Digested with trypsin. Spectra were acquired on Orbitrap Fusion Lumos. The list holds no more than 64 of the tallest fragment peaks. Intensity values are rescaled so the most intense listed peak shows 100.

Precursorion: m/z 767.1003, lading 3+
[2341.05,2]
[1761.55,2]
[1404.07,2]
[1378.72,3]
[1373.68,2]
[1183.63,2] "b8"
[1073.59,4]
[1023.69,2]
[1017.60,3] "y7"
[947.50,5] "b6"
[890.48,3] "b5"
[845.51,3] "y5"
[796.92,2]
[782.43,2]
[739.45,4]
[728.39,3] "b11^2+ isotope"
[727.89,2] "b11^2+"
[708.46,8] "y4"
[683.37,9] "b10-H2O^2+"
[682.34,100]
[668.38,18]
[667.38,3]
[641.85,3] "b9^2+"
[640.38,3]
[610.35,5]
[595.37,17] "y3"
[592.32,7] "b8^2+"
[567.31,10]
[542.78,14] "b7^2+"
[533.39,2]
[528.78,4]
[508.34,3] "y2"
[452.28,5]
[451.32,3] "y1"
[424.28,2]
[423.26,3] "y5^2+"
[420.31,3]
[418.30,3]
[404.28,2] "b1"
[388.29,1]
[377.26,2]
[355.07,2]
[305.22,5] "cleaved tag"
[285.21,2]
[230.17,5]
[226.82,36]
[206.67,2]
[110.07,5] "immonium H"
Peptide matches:
1. (+304.21)-VELEN(+0.98)GHVVTAHISGK(+304.21)	probable
Precursor error: -1.7 ppm | Matched intensity: 30% | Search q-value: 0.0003 | Precursor neutral mass: 2298.279 Da | Order not fixed by the main ion series: E2-N5, T10-A11